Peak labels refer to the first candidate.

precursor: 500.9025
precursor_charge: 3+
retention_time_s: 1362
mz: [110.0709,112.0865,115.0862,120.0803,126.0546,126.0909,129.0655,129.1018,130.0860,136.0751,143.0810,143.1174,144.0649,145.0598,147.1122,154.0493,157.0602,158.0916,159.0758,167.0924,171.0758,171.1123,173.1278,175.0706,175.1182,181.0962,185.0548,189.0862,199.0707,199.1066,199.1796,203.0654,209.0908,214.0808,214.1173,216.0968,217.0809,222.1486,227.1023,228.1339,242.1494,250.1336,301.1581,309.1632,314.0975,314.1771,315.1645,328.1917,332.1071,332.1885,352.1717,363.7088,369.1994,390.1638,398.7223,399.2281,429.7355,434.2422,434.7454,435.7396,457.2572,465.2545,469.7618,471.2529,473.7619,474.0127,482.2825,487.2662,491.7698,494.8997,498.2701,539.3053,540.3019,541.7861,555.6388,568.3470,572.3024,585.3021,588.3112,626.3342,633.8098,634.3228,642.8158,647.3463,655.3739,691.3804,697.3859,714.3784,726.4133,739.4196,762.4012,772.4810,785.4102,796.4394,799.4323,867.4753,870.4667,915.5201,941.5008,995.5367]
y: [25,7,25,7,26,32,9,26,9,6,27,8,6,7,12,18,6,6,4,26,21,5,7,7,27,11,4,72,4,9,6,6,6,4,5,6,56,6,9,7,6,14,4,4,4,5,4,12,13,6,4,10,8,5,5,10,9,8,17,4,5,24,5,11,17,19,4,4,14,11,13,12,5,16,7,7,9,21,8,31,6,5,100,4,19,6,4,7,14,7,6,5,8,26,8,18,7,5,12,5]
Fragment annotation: 642.8158: y13++, 189.0862: a2+, 217.0809: b2+, 626.3342: y5+, 143.0810: int(AA), 175.1182: y1+, 796.4394: y7+, 115.0862: int(AA-CO), 110.0709: imm H, 465.2545: y3-NH3+, 585.3021: y12++, 867.4753: y8+, 541.7861: y11++, 498.2701: y10++, 332.1071: b3+, 539.3053: y4+, 494.8997: p-H2O+++, 129.0655: int(GA), 143.1174: int(GL-CO), 434.2422: y8++, 369.1994: y2+, 175.0706: int(SS), 145.0598: int(SG), 739.4196: y6+, 112.0865: imm R-NH3, 242.1494: int(AGL), 216.0968: int(SGA), 633.8098: y13-H2O++, 203.0654: int(DS), 158.0916: y1-NH3+, 157.0602: int(SS-H2O), 469.7618: y9++, 171.1123: int(GL), 995.5367: y10+, 398.7223: y7++, 185.0548: int(DS-H2O), 199.0707: b2-H2O+, 482.2825: y3+, 352.1717: y2-NH3+, 315.1645: int(GLSG), 314.0975: b3-H2O+
Proposed sequence: SEDSSGAAGLSGLH[Carbamidomethyl]R
Match probability: 90%
Alternatives: -
Molecular formula: C59H97N21O25 | Calculated mass: 1499.6964 Da | Precursor mass error: -7.2 ppm | Matched intensity: 53% | Cleavages seen: 13 of 14 | Protein: Protein polybromo-1 (PBRM1, Q86U86) | Position in protein: 931-945 | Order taken from the database: S1-E2

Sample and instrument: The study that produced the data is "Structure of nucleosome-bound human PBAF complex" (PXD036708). The specimen is from Homo sapiens. Sample details: strain: Expi293F; material: purified recombinant PBAF complex bound to acetylated nucleosome; treatment: DSS cross-linking with ADP-BeF3. Digestion enzyme: trypsin. Run on Q Exactive, fragmented with HCD.